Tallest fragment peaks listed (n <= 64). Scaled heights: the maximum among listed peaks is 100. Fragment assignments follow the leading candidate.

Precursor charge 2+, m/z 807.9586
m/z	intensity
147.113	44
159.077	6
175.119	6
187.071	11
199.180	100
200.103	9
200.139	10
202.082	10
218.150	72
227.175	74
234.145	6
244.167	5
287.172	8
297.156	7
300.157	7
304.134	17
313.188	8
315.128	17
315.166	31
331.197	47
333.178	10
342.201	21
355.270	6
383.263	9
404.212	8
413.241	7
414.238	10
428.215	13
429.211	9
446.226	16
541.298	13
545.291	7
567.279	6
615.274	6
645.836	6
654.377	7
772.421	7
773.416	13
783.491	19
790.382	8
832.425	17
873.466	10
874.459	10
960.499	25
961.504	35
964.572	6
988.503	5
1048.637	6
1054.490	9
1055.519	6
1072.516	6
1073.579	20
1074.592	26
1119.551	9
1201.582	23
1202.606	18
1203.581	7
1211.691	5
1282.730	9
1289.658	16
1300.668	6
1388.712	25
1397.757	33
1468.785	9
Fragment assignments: 147.113 = y(1) +K, 218.150 = y(2) +A, 333.178 = y(3) +D, 404.212 = y(4) +A, 567.279 = y(5) +Y, 832.425 = y(8) +PPA, 988.503 = y(9) +R, 1119.551 = y(10) +M, 1289.658 = y(12) +GL, 1388.712 = y(13) +V, 227.175 = b(2) +LI, 383.263 = b(4) +VG, 783.491 = b(7) +LMR, 1048.637 = b(10) +PPA, 1211.691 = b(11) +Y, 1282.730 = b(12) +A, 1397.757 = b(13) +D, 1468.785 = b(14) +A, 200.139 = y(2)-H2O, 315.166 = y(3)-H2O, 199.180 = a(2), 355.270 = a(4), 159.077 = internal AD-CO, 187.071 = internal AD, 429.211 = internal PPAY, 615.274 = internal PPAYAD
Proposed peptides:
- LIVGLMRPPAYADAK [near certain]
Monoisotopic mass: 1613.8963 Da
Error: +3.9 ppm
Share of listed intensity explained: 53%
Cleavages seen: 11 of 14
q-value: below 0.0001
Observed mass: 1613.903 Da
Residues whose order the peaks leave open: P8-A10
Another precursor seems to contribute: LLDAQLSTGGIVDPSK [z=2] - 234.145 = y(2), 331.197 = y(3), 342.201 = b(3), 413.241 = b(4), 446.226 = y(4), 541.298 = b(5), 545.291 = y(5), 654.377 = b(6), 772.421 = y(8), 873.466 = y(9), 960.499 = y(10), 1073.579 = y(11)

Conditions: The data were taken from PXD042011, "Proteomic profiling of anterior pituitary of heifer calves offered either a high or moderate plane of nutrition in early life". Material from Bos taurus was analysed. Sample conditions: material: anterior pituitary; time: 21 weeks of age. Protease for the digest: trypsin. Fragment spectra were generated by HCD and measured on Q Exactive HF.